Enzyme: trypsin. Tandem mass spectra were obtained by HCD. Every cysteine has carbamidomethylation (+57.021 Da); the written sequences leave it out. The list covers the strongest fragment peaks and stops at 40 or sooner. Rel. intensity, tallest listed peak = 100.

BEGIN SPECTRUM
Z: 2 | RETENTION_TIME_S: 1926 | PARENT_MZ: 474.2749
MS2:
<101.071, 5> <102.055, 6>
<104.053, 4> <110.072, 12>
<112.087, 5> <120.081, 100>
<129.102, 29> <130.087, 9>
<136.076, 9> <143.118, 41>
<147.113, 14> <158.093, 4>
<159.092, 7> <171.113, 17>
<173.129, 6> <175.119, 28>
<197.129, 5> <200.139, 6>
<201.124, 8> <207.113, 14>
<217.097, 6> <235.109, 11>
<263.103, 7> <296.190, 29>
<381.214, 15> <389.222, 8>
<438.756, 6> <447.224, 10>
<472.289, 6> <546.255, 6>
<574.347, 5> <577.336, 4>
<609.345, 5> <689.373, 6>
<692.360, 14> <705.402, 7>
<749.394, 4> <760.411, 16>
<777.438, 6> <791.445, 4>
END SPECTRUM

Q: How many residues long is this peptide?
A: 8 residues long.

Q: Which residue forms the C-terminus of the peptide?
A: R, that is, arginine.

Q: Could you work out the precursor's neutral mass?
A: A neutral mass of 946.535 Da follows from (m/z − 1.00728) × 2.

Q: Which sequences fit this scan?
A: AVADFLRR
Estimated confidence: probable, 95%
Alternative assignments: nothing close

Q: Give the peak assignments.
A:
m/z 112.087: immonium R-NH3
m/z 120.081: immonium F
m/z 143.118: a2
m/z 158.093: y1-NH3
m/z 171.113: b2
m/z 175.119: y1
m/z 235.109: internal-DF-CO
m/z 263.103: internal-DF
m/z 296.190: y4^2
m/z 389.222: y6^2
m/z 438.756: y7^2
m/z 447.224: internal-ADFL
m/z 574.347: y4-NH3
m/z 689.373: y5-NH3
m/z 760.411: y6-NH3
m/z 777.438: y6

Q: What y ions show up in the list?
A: y1, y4, y6 and y7.

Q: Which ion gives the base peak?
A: The peak at m/z 120.081 comes from immonium F, that is, the immonium ion of phenylalanine.

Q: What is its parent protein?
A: Carboxypeptidase B2 (Cpb2, Q9JHH6, Mus musculus), residues 290 to 297.

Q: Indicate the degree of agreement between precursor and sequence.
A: Compared with the calculated m/z (474.2747), the error amounts to +0.4 ppm.